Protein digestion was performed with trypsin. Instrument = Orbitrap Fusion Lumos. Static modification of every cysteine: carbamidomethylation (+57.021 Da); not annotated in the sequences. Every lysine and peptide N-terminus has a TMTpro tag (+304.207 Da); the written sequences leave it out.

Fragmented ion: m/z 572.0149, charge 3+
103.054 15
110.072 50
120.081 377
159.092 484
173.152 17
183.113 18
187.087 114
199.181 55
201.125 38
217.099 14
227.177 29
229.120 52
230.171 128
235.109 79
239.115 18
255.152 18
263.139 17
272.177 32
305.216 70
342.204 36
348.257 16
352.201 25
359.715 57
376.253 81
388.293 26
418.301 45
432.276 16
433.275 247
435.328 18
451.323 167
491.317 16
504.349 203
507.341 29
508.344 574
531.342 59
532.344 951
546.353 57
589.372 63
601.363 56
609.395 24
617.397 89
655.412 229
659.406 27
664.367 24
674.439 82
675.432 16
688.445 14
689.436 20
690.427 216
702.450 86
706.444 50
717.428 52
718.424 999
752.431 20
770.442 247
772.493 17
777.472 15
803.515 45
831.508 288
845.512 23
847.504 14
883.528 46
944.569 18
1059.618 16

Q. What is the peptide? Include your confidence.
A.
- AGVWLIDFGK [99%]

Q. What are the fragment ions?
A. 451.323 -> y1 | 508.344 -> y2 | 655.412 -> y3 | 770.442 -> y4 | 883.528 -> y5 | 376.253 -> b1 | 433.275 -> b2 | 532.344 -> b3 | 718.424 -> b4 | 831.508 -> b5 | 1059.618 -> b7 | 491.317 -> y2-NH3 | 752.431 -> y4-H2O | 348.257 -> a1 | 504.349 -> a3 | 690.427 -> a4 | 803.515 -> a5 | 199.181 -> internal LI-CO | 201.125 -> internal ID-CO | 227.177 -> internal LI | 229.120 -> internal ID | 342.204 -> internal LID | 120.081 -> immonium F | 159.092 -> immonium W | 305.216 -> tag ion